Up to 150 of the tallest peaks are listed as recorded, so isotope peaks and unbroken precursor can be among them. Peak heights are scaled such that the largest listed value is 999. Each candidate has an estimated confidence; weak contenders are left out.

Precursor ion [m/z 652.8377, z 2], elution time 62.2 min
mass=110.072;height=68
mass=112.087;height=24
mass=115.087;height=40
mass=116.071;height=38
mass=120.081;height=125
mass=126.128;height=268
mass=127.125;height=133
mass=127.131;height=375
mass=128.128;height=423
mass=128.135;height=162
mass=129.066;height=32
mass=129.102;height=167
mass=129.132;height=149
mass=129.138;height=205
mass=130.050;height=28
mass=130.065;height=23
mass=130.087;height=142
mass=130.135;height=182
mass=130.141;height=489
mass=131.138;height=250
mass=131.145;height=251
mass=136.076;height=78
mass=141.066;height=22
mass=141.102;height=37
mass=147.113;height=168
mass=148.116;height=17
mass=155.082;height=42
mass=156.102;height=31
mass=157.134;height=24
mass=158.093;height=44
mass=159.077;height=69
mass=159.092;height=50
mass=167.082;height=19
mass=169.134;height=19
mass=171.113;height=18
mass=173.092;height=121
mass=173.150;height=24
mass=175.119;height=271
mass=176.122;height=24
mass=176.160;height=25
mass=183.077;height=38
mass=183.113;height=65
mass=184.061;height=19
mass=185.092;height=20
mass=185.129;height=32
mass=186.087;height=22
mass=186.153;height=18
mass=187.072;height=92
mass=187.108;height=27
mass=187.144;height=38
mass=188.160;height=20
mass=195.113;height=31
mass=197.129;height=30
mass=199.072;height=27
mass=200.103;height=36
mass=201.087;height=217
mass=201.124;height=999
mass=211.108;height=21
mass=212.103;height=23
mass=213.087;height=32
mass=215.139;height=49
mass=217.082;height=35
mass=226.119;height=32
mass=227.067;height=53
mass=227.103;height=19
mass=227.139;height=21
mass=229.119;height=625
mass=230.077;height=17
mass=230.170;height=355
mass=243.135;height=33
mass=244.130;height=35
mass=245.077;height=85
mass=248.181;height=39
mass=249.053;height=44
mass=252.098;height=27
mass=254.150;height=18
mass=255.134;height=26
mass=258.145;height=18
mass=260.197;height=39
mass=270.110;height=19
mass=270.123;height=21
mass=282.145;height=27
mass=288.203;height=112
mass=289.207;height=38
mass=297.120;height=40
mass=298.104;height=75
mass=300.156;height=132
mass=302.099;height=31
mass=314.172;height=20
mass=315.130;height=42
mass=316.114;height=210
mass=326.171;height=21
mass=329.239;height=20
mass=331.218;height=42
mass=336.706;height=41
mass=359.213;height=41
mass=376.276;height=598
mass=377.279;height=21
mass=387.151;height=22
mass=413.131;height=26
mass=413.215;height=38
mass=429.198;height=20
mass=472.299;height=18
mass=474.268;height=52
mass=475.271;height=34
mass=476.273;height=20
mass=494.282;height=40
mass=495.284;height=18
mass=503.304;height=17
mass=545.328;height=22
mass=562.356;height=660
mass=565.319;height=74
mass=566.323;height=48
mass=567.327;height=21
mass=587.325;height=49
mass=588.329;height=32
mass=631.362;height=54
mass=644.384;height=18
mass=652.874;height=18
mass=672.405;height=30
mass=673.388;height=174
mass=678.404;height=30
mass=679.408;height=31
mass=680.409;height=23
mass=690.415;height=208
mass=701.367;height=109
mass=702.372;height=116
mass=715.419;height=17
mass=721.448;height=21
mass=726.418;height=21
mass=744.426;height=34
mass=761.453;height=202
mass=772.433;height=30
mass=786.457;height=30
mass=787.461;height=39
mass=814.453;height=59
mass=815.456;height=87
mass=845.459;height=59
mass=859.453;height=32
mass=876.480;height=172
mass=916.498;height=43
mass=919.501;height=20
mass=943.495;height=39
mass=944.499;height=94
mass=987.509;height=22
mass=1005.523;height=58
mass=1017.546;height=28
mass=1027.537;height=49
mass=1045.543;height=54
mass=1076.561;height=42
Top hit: DLAEDAQWK(+229.16)
Estimated confidence: confident, 99%
Modified residues: a TMT 6/10/11-plex tag on K9
Calculated mass: 1303.6611 Da
Error: -0.2 ppm
Matched intensity: 66%
Bond coverage: 7 of 8
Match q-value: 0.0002
Precursor neutral mass: 1303.661 Da
Residues the ladder does not order: D1-L2
Annotated peaks:
376.276 → y1
562.356 → y2
690.415 → y3
761.453 → y4
876.480 → y5
1005.523 → y6
1076.561 → y7
229.119 → b2
300.156 → b3
429.198 → b4
545.328 → y2-NH3
672.405 → y3-H2O
673.388 → y3-NH3
744.426 → y4-NH3
859.453 → y5-NH3
987.509 → y6-H2O
211.108 → b2-H2O
282.145 → b3-H2O
201.124 → a2
157.134 → internal-LA-CO
159.077 → internal-DA-CO
173.092 → internal-AE-CO
183.077 → internal-AE-H2O
185.129 → internal-LA
187.072 → internal-DA
200.103 → internal-AQ
201.087 → internal-AE
217.082 → internal-ED-CO
227.067 → internal-ED-H2O
245.077 → internal-ED
298.104 → internal-AED-H2O
314.172 → internal-LAE
315.130 → internal-DAQ
316.114 → internal-AED
387.151 → internal-AEDA
159.092 → imm W
230.170 → whole tag
126.128 → reporter ion
127.125 → reporter ion
127.131 → reporter ion
128.128 → reporter ion
128.135 → reporter ion
129.132 → reporter ion
129.138 → reporter ion
130.135 → reporter ion
130.141 → reporter ion
131.138 → reporter ion
131.145 → reporter ion
377.279 → y1 iso1

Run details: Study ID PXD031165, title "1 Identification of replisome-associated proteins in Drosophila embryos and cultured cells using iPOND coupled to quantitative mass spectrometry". Organism of origin: Drosophila melanogaster. Sample conditions: extract: iPOND streptavidin pull-down of EdU-labelled nascent chromatin; multiplexed conditions: EdU pulse and thymidine chase replicates. The peptides result from digestion with trypsin. Fragmentation | HCD.